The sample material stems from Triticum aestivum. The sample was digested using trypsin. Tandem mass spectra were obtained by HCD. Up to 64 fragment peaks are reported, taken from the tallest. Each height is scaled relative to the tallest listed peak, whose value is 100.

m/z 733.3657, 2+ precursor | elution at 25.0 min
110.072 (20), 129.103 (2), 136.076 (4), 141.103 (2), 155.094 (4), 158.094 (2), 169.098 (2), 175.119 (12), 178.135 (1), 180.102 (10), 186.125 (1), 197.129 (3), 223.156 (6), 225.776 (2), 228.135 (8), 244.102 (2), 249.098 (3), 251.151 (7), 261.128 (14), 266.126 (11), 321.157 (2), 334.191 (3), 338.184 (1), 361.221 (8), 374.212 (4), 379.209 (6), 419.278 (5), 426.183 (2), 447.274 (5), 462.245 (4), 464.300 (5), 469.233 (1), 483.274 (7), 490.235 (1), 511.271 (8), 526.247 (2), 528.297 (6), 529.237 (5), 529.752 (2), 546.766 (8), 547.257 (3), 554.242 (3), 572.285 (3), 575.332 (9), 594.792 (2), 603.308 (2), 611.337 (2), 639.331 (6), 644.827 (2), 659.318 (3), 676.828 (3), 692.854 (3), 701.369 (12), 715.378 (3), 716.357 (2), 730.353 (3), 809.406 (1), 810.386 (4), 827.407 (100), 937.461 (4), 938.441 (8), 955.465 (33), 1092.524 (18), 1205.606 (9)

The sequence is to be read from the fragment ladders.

The precursor has m/z 733.3657 and charge 2+, which gives a neutral mass of 1464.717 Da.

The y-ion series, read from the C-terminus, with a start of 19.018 (water plus a proton):
y1 175.119: +156.101 = R
y2 338.184: +163.065 = Y
y4 572.285: +234.101 = a gap consistent with A + Y, or F + S, or H + P
y5 659.318: +87.033 = S
y6 730.353: +71.035 = A
y7 827.407: +97.054 = P
y8 955.465: +128.058 = Q
y9 1092.524: +137.059 = H
y10 1205.606: +113.082 = L/I
MH+ minus the last y ion: 260.12 = a gap consistent with L/I + M(+15.99), or P + Y

b series, reading in from the N-terminus, initial value a proton (1.007):
b2 261.128: +260.121 = a gap consistent with L/I + M(+15.99), or P + Y
b3 374.212: +113.084 = L/I
b4 511.271: +137.059 = H
b5 639.331: +128.060 = Q

Reading, N- to C-terminus: [gap 260.121]LHQPAS[gap 234.101]YR (unresolved stretches are given as masses). Each L may be isoleucine.

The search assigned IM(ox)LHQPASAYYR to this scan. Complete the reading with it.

The gap of 260.121 is IM(ox), calculated 260.119.
The gap of 234.101 is AY, calculated 234.100.
Total: 1464.718 Da calculated, 1464.717 Da from the precursor.

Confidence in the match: very high
Peak labels:
  827.407 y(7)
  955.465 y(8)
  110.072 Imm-H
  1092.524 y(9)
  261.128 b(2)
  175.119 y(1)
  701.369 parent-CH4SO++
  266.126 int. HQ
  1205.606 y(10)
  575.332 b(5)-CH4SO
  546.766 y(9)++
  938.441 y(8)-NH3
  511.271 b(4)
  251.151 int. LH
  483.274 a(4)
  639.331 b(5)
  379.209 int. LHQ
  223.156 int. LH-CO
  447.274 b(4)-CH4SO
  136.076 Imm-Y
  374.212 b(3)
  810.386 y(7)-NH3
  937.461 y(8)-H2O
  659.318 y(5)
  197.129 b(2)-CH4SO
  730.353 y(6)
  676.828 y(11)++
  572.285 y(4)
  141.103 int. PA-CO
  644.827 y(11)-CH4SO++
  526.247 int. M(ox)LHQ
  169.098 int. PA
  158.094 y(1)-NH3
  603.308 y(10)++
  321.157 y(2)-NH3
  611.337 a(5)
  594.792 y(10)-NH3++
  338.184 y(2)
  490.235 int. PASAY
  469.233 y(8)-H2O++